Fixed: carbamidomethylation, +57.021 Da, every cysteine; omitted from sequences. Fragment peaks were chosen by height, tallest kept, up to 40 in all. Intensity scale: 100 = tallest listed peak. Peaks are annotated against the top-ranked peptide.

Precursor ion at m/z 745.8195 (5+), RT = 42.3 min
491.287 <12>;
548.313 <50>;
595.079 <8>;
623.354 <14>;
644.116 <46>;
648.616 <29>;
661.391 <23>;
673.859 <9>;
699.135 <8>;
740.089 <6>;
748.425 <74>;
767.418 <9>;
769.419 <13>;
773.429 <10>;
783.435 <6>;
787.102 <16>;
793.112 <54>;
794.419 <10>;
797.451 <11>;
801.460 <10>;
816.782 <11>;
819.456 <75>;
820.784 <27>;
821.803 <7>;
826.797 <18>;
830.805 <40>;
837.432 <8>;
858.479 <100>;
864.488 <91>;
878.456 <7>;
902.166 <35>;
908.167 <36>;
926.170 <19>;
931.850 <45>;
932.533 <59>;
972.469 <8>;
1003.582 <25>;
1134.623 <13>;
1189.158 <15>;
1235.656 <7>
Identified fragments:
491.287 → y5
548.313 → y6 +G
661.391 → y7 +I
748.425 → y8 +S
819.456 → y9 +A
932.533 → y10 +L
1003.582 → y11 +A
1134.623 → y12 +M
1235.656 → y13 +T
769.419 → b22+++
1189.158 → b23++ +A
793.112 → b23+++
830.805 → b24+++ +L
864.488 → b25+++ +T
908.167 → b26+++ +M
931.850 → b27+++ +A
801.460 → y9-H2O
Candidates, best first: {"KKPHVNIGTIGHVDHGKTTLTAALTMALASIGSSVAK": "fairly high, 90%"}
Mods: none
Molecular formula: C163H278N48O49S
Calculated mass: 3724.0458 Da
Mass error: +4.1 ppm
Bond coverage: 11 of 36
Neutral mass: 3724.061 Da
Residues whose order the peaks leave open: K1-A22, S33-K37

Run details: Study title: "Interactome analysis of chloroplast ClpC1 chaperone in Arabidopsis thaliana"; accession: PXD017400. organism=Arabidopsis thaliana. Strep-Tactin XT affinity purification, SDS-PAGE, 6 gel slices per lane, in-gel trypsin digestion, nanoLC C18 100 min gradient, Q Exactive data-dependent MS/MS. Recorded for this sample: material: rosette leaf, StrepTactin affinity eluate. The protein sample was treated with trypsin for digestion. The peptides were measured on Q Exactive.